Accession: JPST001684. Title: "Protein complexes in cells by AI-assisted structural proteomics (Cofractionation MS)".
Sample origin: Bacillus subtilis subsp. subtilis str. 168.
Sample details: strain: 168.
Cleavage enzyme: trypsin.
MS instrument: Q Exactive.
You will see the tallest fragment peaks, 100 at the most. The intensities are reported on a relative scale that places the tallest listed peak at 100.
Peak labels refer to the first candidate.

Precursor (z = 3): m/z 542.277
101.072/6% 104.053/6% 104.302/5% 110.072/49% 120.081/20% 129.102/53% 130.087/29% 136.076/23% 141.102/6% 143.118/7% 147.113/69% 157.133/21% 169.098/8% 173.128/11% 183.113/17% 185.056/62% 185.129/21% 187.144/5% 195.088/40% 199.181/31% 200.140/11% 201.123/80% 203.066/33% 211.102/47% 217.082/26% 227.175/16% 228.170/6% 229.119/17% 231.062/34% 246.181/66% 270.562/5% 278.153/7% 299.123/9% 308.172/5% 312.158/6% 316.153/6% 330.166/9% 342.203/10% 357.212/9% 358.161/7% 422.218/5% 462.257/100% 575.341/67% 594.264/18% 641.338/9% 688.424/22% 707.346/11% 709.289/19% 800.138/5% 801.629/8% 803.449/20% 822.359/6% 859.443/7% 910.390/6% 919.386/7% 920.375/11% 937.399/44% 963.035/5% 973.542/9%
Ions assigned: 147.113 [y1], 246.181 [y2], 462.257 [y4], 575.341 [y5], 688.424 [y6], 803.449 [y7], 973.542 [y9], 641.338 [y12++], 231.062 [b2], 709.289 [b7], 937.399 [b9], 129.102 [y1-H2O], 130.087 [y1-NH3], 228.170 [y2-H2O], 357.212 [y3-H2O], 919.386 [b9-H2O], 920.375 [b9-NH3], 203.066 [a2], 316.153 [a3], 173.128 [internal IS-CO], 183.113 [internal IS-H2O], 195.088 [internal GH], 199.181 [internal LI-CO], 201.123 [internal IS], 217.082 [internal SE], 227.175 [internal LI], 229.119 [internal DI], 308.172 [internal IGH], 312.158 [internal ISE-H2O], 330.166 [internal ISE], 342.203 [internal LDL], 110.072 [immonium H]
Sequence: DDIGHNGLDLISEVK (0.99)
PTMs: none; Calculated monoisotopic mass: 1623.8104 Da; Share of listed intensity explained: 73%; Protein: Transaldolase (tal, P19669); Location: 135-149; Termini: one end was not made by the enzyme